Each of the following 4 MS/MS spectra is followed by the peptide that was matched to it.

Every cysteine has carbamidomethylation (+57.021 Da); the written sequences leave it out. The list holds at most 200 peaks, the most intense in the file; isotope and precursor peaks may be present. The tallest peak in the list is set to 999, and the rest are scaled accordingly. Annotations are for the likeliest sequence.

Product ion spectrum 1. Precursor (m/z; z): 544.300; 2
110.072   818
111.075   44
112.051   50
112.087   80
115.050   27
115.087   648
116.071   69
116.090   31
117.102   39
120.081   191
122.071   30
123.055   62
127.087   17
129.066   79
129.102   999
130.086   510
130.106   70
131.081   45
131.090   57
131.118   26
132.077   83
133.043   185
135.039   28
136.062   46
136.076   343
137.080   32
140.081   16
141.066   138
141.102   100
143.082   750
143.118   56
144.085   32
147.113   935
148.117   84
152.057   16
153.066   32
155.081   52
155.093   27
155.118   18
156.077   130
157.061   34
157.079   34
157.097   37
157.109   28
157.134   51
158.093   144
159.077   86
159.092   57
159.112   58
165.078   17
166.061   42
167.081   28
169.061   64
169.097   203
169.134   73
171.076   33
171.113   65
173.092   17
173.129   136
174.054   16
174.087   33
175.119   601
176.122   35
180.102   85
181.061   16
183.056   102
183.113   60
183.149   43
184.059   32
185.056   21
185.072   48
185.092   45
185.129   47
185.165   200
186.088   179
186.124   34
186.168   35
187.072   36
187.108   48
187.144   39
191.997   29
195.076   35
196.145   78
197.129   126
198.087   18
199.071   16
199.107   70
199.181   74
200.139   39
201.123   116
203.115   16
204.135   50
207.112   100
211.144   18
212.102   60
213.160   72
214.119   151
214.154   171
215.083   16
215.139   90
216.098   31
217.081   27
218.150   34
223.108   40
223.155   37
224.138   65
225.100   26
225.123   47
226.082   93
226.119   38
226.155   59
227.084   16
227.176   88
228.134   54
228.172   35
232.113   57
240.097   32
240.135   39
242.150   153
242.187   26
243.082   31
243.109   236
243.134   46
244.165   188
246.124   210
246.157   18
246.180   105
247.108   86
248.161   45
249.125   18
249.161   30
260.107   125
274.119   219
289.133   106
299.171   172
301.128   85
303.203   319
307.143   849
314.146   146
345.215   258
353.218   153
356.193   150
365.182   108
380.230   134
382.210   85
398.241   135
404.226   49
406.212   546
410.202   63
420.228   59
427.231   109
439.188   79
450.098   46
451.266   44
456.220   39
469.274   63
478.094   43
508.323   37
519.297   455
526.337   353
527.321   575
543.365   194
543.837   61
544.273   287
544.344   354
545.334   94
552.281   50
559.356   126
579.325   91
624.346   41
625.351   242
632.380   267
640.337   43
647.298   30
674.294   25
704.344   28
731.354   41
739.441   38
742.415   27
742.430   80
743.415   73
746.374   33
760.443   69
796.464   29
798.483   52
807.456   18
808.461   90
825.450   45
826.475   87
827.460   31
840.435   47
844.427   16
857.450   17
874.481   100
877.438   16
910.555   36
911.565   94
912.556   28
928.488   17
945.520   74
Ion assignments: [(129.102, "y1-H2O"), (147.113, "y1"), (307.143, "y2"), (143.082, "b2"), (115.087, "a2"), (406.212, "y3"), (130.086, "y1-NH3"), (519.297, "y4"), (632.380, "y5"), (133.043, "imm(C(cam))"), (214.119, "b3"), (356.193, "NQI internal"), (314.146, "ANQ internal"), (427.231, "ANQI internal"), (289.133, "y2-H2O"), (874.481, "y7"), (148.117, "y1 M+1"), (945.520, "y8"), (743.415, "y6-NH3"), (130.106, "y1-H2O M+1"), (760.443, "y6"), (469.274, "NQII internal"), (131.090, "y1-NH3 M+1"), (552.281, "b6-NH3"), (456.220, "b5"), (186.124, "a3"), (144.085, "b2 M+1"), (116.090, "a2 M+1"), (857.450, "y7-NH3"), (928.488, "y8-NH3")]
Leading candidate: AAANQIIVCK, confident, 99%

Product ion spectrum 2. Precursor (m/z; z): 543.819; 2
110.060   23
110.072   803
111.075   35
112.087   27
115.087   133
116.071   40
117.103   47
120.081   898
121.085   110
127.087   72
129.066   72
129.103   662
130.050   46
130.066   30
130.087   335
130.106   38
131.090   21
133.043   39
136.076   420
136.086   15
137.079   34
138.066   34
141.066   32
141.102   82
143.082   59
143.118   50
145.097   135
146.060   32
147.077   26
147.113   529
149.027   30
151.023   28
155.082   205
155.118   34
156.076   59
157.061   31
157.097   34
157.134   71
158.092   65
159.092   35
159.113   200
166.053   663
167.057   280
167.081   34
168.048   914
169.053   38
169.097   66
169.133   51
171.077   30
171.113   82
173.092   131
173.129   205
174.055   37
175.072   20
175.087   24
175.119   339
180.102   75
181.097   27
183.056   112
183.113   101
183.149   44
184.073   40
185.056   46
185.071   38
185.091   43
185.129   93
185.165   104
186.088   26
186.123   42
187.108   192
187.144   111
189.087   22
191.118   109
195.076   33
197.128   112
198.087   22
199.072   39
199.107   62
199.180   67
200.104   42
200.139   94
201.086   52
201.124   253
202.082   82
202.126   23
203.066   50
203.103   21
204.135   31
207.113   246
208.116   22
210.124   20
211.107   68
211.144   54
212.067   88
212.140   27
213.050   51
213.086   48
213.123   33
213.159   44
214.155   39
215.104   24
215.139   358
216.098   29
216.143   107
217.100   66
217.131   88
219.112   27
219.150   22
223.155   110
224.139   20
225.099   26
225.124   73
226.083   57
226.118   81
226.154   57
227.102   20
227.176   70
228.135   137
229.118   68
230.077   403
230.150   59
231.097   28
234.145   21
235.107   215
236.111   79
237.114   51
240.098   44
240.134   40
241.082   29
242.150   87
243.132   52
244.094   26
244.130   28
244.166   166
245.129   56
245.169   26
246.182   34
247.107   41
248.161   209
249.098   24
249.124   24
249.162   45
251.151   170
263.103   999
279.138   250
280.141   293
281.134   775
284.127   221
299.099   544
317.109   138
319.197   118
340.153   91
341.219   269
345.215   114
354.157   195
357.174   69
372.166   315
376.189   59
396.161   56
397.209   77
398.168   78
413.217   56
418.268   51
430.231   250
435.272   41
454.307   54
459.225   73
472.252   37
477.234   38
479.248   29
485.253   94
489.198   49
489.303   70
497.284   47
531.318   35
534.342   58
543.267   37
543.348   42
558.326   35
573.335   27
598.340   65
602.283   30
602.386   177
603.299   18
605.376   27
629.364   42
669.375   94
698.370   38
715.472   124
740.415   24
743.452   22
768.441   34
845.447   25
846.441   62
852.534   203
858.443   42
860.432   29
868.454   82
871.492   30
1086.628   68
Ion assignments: [(120.081, "imm(F)"), (110.072, "imm(H)"), (129.103, "y1-H2O"), (147.113, "y1"), (130.087, "y1-NH3"), (372.166, "b3"), (207.113, "a2"), (235.107, "b2"), (248.161, "y2"), (852.534, "y8"), (354.157, "b3-H2O"), (602.386, "y6"), (715.472, "y7"), (319.197, "y3"), (121.085, "imm(F) M+1"), (669.375, "b6"), (485.253, "b4"), (242.150, "AVA internal"), (236.111, "b2 M+1"), (489.303, "y5"), (1086.628, "p"), (217.100, "b2-H2O"), (598.340, "b5"), (230.150, "y2-H2O"), (418.268, "y4"), (249.162, "y2 M+1"), (435.272, "HLLA internal"), (111.075, "imm(H) M+1"), (768.441, "b7"), (208.116, "a2 M+1"), (131.090, "y1-NH3 M+1")]
Leading candidate: SFHLLAVATK, confident, 99%

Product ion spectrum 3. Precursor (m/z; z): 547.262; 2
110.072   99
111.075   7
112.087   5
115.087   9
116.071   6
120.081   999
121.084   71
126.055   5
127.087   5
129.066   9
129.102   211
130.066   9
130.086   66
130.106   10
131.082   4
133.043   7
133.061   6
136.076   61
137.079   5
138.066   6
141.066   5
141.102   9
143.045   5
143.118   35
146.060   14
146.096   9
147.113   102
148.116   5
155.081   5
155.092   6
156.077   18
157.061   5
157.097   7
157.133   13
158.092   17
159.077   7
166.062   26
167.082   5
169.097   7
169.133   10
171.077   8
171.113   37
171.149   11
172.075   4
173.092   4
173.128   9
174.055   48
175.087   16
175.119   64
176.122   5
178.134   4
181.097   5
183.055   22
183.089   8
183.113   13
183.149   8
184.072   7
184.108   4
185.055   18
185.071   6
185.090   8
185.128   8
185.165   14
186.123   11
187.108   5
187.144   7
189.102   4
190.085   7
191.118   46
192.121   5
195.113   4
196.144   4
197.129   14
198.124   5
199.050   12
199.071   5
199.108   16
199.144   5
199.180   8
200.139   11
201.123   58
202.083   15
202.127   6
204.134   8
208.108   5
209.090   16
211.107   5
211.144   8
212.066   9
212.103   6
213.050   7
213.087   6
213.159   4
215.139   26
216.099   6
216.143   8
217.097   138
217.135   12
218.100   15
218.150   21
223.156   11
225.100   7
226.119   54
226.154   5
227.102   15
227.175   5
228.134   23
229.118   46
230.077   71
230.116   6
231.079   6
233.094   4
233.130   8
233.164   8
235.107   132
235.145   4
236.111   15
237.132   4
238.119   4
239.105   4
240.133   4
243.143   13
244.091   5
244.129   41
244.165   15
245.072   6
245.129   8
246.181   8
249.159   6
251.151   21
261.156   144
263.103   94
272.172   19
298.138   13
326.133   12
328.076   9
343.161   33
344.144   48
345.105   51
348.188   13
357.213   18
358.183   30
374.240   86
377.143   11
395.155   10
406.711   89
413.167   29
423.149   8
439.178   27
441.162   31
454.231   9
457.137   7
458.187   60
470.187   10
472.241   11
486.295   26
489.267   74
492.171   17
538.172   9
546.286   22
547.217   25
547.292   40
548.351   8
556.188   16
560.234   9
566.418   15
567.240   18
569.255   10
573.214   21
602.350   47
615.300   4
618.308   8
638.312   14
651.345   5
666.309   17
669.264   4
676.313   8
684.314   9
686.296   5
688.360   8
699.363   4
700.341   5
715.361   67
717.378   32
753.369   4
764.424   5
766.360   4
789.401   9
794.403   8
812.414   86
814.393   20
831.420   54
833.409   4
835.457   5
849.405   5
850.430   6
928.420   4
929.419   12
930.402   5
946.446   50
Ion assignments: [(120.081, "imm(F)"), (129.102, "y1-H2O"), (261.156, "y2"), (235.107, "a2"), (147.113, "y1"), (263.103, "b2"), (374.240, "y3"), (489.267, "y4"), (230.077, "DN internal"), (121.084, "imm(F) M+1"), (130.086, "y1-NH3"), (458.187, "DNDL internal"), (201.123, "DL-CO internal"), (831.420, "y7"), (345.105, "DND internal"), (946.446, "y8"), (344.144, "DLD internal"), (602.350, "y5"), (229.118, "DL internal"), (244.129, "y2-NH3"), (343.161, "NDL internal"), (717.378, "y6"), (228.134, "LN internal"), (814.393, "y7-NH3"), (357.213, "y3-NH3"), (492.171, "b4"), (202.083, "DN-CO internal"), (236.111, "a2 M+1"), (243.143, "y2-H2O"), (929.419, "y8-NH3"), (200.139, "LN-CO internal"), (377.143, "b3"), (472.241, "y4-NH3"), (130.106, "y1-H2O M+1"), (245.129, "y2-NH3 M+1"), (202.127, "DL-CO internal M+1"), (231.079, "DN internal M+1"), (148.116, "y1 M+1"), (699.363, "y6-H2O")]
Leading candidate: FDNDLDLNK, confident, 99%

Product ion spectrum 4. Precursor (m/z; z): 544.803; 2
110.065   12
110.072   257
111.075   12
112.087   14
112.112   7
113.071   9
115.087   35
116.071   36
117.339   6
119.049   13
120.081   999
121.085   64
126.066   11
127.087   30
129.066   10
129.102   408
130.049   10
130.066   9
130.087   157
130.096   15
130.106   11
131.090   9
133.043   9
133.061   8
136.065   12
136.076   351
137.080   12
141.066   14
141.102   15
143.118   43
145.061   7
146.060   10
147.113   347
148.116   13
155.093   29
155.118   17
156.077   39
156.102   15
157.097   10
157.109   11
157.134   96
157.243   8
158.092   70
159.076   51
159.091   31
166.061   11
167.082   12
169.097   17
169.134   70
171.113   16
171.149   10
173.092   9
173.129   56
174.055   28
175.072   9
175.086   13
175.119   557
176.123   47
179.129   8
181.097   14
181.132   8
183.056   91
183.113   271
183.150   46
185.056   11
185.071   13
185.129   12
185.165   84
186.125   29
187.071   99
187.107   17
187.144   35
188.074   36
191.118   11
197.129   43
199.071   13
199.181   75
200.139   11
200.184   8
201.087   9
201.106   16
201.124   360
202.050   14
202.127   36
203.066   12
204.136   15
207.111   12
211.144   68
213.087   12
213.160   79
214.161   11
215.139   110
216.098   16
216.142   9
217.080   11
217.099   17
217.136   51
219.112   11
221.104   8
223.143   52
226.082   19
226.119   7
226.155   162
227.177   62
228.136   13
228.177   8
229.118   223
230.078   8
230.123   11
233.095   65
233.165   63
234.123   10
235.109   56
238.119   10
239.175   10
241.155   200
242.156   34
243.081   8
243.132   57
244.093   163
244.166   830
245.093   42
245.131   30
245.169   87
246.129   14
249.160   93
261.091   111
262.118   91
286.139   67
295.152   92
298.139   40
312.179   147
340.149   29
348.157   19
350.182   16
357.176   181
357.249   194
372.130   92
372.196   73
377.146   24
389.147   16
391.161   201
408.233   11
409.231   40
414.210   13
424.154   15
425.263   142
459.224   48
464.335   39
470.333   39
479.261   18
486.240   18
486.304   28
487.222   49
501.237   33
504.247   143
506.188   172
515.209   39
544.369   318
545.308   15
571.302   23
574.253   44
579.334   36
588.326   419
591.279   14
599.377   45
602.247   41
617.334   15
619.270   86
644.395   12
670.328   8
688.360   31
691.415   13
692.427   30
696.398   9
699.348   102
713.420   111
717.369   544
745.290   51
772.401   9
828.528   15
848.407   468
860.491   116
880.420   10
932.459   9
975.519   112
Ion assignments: [(120.081, "imm(F)"), (244.166, "y2"), (129.102, "y1-H2O"), (201.124, "a2"), (147.113, "y1"), (229.118, "b2"), (391.161, "FNE internal"), (357.249, "y3"), (357.176, "NEI internal"), (506.188, "DFNE internal"), (226.155, "y2-H2O"), (130.087, "y1-NH3"), (504.247, "FNEI internal"), (860.491, "y7"), (975.519, "y8"), (713.420, "y6"), (245.169, "y2 M+1"), (619.270, "b5"), (121.085, "imm(F) M+1"), (599.377, "y5"), (602.247, "b5-NH3"), (470.333, "y4"), (202.127, "a2 M+1"), (377.146, "DFN internal"), (591.279, "a5"), (148.116, "y1 M+1"), (230.123, "b2 M+1"), (131.090, "y1-NH3 M+1"), (696.398, "y6-NH3")]
Leading candidate: LDFNEILPK, confident, 99%

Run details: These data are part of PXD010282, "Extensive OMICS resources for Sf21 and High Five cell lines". The study's record names Spodoptera frugiperda and Trichoplusia ni. Experimental condition: strain: Sf21; material: cells; extract: tryptic peptides, high pH reversed-phase prefractionated; method: MaxQuant Andromeda peak list, HCD FTMS. Enzyme: trypsin. Multiply charged fragments may be listed at their singly charged m/z, since the data were charge-deconvoluted.